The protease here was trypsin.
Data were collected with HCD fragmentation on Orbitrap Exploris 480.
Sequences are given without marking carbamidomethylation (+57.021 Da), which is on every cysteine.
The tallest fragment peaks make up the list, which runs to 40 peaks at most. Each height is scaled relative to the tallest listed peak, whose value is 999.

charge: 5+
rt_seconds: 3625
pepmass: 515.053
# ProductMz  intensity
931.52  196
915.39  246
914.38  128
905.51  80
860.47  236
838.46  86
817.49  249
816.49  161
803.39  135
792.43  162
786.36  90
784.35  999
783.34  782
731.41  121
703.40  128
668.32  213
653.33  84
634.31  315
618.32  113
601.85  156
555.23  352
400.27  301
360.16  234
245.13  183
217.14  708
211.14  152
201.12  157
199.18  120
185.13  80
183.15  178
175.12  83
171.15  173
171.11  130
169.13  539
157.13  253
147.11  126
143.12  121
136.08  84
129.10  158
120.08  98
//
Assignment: ALEEDIPDKNDKEFHALVEACK (prob. 60%)
Precursor neutral mass: 2570.229 Da
Interpreted peaks: 120.08 F immonium; 129.10 y1-18; 147.11 y1; 157.13 a2; 185.13 b2; 634.31 y16^3+
Likely also present: LMDIGCYR/2 at m/z 514.24, with 175.12 y1; 245.13 b2; 360.16 b3; 555.23 y4; 668.32 y5; 783.34 y6; 914.38 y7